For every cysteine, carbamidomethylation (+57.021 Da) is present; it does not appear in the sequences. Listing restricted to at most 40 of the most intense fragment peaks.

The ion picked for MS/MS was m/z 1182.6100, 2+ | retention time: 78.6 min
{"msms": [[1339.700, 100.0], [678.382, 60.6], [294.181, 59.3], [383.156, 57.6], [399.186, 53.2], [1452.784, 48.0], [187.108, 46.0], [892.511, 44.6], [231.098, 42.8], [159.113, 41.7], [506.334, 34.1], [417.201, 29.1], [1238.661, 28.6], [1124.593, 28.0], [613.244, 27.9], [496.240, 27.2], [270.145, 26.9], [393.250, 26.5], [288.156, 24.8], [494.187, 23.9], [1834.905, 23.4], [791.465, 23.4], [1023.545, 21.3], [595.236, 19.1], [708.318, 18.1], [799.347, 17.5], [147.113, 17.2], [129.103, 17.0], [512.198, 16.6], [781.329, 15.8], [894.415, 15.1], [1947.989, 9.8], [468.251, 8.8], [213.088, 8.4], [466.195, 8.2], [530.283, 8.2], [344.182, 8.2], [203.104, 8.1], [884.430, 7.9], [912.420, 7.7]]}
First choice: SVTELN(-nh3)GDIITNTMTLGDIVFK - favoured
Neutral mass: 2363.205 Da
Ions assigned: 129.103 is y1-H2O, 147.113 is y1, 159.113 is a2, 187.108 is b2, 203.104 is internal-TE-CO, 213.088 is internal-TE-H2O, 231.098 is internal-TE, 270.145 is b3-H2O, 288.156 is b3, 294.181 is y2, 344.182 is internal-TEL, 383.156 is internal-LN(-nh3)GD, 393.250 is y3, 399.186 is b4-H2O, 417.201 is b4, 506.334 is y4, 530.283 is b5, 678.382 is y6, 781.329 is b8-H2O, 791.465 is y7, 799.347 is b8, 884.430 is a9, 892.511 is y8, 894.415 is b9-H2O, 912.420 is b9, 1023.545 is y9, 1124.593 is y10, 1238.661 is y11, 1339.700 is y12, 1452.784 is y13, 1834.905 is y17, 1947.989 is y18

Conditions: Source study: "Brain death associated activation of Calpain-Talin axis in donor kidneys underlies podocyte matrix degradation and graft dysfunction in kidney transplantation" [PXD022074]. Sample species: Homo sapiens. Sample conditions: run type: fraction series; material: kidney cortex biopsy, pooled; fraction: gel slice 23. The proteins had been digested by trypsin. Recorded on Q Exactive HF.